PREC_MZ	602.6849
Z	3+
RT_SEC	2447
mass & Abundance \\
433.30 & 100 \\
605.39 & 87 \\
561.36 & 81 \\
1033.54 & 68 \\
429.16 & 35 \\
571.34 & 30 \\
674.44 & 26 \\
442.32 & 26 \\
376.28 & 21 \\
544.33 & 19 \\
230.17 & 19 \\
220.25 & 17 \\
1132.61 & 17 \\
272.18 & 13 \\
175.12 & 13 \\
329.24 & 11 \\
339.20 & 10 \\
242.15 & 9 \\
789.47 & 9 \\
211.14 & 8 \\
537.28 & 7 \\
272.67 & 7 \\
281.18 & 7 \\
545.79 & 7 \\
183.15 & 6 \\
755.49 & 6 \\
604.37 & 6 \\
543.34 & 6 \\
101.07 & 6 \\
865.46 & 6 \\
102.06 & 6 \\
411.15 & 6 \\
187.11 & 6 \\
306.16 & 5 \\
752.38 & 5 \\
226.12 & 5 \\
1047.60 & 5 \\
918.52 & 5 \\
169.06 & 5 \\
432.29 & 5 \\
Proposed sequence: (tmt)-VLYPSEDVIQGK(tmt) [0.99]
Elemental formula: C77[13C]8H138N16[15N]2O24
Theoretical neutral mass: 1805.0340 Da
Mass error: -0.6 ppm
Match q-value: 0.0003
Protein: Alpha-1,4 glucan phosphorylase (DQK91_00720, A0A6P1ZKK9)
Species: Oceanidesulfovibrio marinus
What each peak is: 101.07 Imm-Q, 102.06 Imm-E, 230.17 intact tag, 242.15 internal-IQ, 272.67 y(3)-NH3 2+, 281.18 y(3) 2+, 329.24 b(1), 376.28 y(1), 429.16 internal-PSED, 433.30 y(2), 442.32 b(2), 543.34 y(3)-H2O, 544.33 y(3)-NH3, 561.36 y(3), 605.39 b(3), 674.44 y(4), 789.47 b(5), 918.52 b(6), 1033.54 b(7), 1132.61 b(8)

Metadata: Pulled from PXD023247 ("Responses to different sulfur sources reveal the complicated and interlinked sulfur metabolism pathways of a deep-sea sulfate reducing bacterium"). Origin (species): Oceanidesulfovibrio marinus. Conditions of this sample: run type: fraction series; strain: CS1; material: cells. Digestion was done with trypsin. Spectra were recorded on Q Exactive Plus using HCD fragmentation.